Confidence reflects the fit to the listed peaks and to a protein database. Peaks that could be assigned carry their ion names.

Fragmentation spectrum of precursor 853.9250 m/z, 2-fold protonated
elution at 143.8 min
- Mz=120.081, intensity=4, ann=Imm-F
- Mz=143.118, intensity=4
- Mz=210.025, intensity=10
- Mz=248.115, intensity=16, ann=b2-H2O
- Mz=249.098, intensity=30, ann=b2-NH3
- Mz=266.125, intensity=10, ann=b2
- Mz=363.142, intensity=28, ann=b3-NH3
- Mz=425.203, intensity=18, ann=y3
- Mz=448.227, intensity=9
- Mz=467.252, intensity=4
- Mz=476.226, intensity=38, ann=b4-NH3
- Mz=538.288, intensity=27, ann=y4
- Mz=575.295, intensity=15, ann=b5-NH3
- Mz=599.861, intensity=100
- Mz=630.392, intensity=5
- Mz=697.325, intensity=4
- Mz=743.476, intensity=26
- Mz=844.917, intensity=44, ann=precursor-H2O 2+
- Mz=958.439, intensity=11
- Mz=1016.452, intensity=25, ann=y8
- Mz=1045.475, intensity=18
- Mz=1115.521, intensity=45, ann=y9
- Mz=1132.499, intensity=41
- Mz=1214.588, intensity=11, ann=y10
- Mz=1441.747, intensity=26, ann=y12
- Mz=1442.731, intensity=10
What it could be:
1. QHNLVVFSDEIYDK: 90%
Modified residues: none
Elemental formula: C77H115N19O25
Theoretical neutral mass: 1705.8312 Da
Protein match: Glutamate-pyruvate aminotransferase AlaA (alaA, Q88LQ7)
Residues: 198-211
Order not fixed by the main ion series: Q1-H2, N3-L4, F7-E10, Y12-K14

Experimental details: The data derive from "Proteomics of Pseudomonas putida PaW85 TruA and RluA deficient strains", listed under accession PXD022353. Sample from Pseudomonas putida KT2440. Sample conditions: strain: PaW85 (KT2440 isogenic); material: whole cells; genotype: wild type; medium: M9 glucose + casamino acids; time: mid-log phase. Proteolysis: trypsin. For these measurements the instrument was LTQ Orbitrap XL.